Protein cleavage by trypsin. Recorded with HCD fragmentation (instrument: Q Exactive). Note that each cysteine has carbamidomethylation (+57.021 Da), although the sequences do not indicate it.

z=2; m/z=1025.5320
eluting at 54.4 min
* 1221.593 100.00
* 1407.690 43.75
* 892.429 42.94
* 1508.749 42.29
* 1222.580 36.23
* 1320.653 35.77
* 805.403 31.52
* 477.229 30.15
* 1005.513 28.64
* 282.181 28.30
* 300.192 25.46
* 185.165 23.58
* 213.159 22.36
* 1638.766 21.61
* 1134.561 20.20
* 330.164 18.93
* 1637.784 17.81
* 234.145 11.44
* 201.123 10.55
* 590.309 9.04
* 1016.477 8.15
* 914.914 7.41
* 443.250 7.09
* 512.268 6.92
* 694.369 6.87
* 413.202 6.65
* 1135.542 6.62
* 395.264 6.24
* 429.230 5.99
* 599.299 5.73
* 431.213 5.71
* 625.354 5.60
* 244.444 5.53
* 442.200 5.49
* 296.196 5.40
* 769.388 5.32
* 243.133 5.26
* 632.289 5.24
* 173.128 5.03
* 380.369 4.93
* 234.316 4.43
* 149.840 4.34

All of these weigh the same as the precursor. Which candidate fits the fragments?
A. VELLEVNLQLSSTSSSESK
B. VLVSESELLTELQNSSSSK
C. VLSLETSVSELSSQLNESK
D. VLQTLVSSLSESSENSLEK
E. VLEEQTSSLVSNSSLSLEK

C, sequence VLSLETSVSELSSQLNESK.

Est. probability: 99%
Explained peaks: 173.128 [internal LS-CO] | 185.165 [a2] | 201.123 [internal LS] | 213.159 [b2] | 234.145 [y2] | 243.133 [internal LE] | 282.181 [b3-H2O] | 300.192 [b3] | 330.164 [internal SLE] | 395.264 [b4-H2O] | 429.230 [internal VSEL] | 431.213 [internal SLET] | 443.250 [internal LSLE] | 477.229 [y4] | 590.309 [y5] | 625.354 [b6-H2O] | 805.403 [y7] | 892.429 [y8] | 1005.513 [y9] | 1134.561 [y10] | 1221.593 [y11] | 1320.653 [y12] | 1407.690 [y13] | 1508.749 [y14] | 1637.784 [y15]